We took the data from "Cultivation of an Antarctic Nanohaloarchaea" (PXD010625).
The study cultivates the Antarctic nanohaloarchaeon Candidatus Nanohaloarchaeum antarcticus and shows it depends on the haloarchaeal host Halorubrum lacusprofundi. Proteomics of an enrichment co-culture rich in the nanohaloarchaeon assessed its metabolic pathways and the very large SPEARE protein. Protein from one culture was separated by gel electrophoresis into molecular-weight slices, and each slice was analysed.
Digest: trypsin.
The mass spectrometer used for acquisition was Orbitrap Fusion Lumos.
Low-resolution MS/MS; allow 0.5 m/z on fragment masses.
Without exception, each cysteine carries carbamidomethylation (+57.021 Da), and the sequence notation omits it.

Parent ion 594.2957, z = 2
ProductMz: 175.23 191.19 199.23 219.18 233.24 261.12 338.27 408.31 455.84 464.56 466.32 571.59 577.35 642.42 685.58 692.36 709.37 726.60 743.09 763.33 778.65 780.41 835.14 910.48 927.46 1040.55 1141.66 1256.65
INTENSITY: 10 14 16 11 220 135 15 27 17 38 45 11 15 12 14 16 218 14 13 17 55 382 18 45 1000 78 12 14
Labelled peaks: y1 +R 175.23; y2 +Y 338.27; y3 +Q 466.32; y5 +NE 709.37; y6 +A 780.41; y7 +F 927.46; y7²⁺ 464.56; y8 +L 1040.55; b2 +FL 261.12; b3 +F 408.31; y4-H2O 577.35; y7-NH3 910.48; a2 233.24
Leading candidate: FLFANEQYR, probability 99%
Mods: none
Molecular formula: C56H78N14O15
Error: -0.2 ppm
Matched intensity: 90%
Cleavages seen: 7 of 8
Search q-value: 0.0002
Precursor neutral mass: 1186.577 Da